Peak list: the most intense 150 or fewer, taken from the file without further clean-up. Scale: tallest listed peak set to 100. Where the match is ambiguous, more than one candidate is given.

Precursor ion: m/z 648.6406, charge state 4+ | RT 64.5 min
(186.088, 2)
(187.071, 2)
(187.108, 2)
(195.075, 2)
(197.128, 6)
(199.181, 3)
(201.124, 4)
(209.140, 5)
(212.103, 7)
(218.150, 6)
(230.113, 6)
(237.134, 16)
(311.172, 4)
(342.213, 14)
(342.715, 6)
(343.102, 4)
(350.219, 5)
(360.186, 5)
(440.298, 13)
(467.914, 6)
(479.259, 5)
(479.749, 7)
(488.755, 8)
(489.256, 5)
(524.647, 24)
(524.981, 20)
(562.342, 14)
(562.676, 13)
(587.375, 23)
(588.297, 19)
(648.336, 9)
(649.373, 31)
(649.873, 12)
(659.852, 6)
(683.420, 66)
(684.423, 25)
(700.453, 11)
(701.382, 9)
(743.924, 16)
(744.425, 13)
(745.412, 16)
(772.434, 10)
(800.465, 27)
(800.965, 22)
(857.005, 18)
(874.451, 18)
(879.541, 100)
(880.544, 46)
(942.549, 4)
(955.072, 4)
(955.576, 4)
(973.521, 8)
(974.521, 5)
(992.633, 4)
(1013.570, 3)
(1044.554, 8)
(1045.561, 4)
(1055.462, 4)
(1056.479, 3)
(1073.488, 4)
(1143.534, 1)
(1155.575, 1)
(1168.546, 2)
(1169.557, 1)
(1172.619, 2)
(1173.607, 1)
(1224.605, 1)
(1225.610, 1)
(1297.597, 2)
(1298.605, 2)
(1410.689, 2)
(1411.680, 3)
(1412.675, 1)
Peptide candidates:
- RVAIFIEKTKDGQILPVPNVVVR 0.90
Modifications: none
Mass error: +0.4 ppm
Share of listed intensity explained: 52%
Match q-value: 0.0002
Protein match: Protein RCC2 (Rcc2, Q8BK67)
Residues: 309-331
Order not fixed by the main ion series: R1-I4, F5-I6, E7-Q13, P16-V17, P18-R23
Peak annotations:
879.541: y8
683.420: y6
880.544: y8 13C
800.465: b14 2+
684.423: y6 13C
800.965: b14 2+ 13C
857.005: b15 2+
743.924: b13 2+
342.213: y6 2+
744.425: b13 2+ 13C
440.298: b4
700.453: b6
212.103: internal PN
197.128: internal PV
342.715: y6 2+ 13C
955.576: b17 2+ 13C
311.172: internal VPN
992.633: y9
955.072: b17 2+
186.088: internal GQ

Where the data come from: The sample was obtained from Mus musculus. Sample details: material: nuclear extract; extract: GFP-trap immunoprecipitate. Proteins were digested with trypsin. Fragment spectra were generated by HCD and measured on Q Exactive HF-X.